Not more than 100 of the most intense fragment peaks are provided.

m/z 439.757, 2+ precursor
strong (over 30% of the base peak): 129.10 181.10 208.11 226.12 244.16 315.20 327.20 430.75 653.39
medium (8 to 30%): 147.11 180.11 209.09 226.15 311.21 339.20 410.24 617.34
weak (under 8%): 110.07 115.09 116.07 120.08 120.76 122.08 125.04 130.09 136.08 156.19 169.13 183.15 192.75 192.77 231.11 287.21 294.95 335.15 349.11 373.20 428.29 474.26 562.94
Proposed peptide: QPPQIAPK, secure
Modifications: none
Formula: C40H67N11O11
Theoretical neutral mass: 877.5022 Da
Intensity explained: 79%
Taxon: Homo sapiens
Peaks accounted for:
- y1, 147.11
- y2, 244.16
- y3, 315.20
- y4, 428.29
- y6, 653.39
- y6(2+), 327.20
- b2, 226.12
- y1-H2O, 129.10
- y1-NH3, 130.09
- y2-H2O, 226.15
- b2-H2O, 208.11
- b2-NH3, 209.09
- b6-H2O, 617.34
- p-H2O(2+), 430.75
- int. PQI, 339.20
- int. PQIA, 410.24

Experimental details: The specimen is from Homo sapiens. Fragmented by HCD.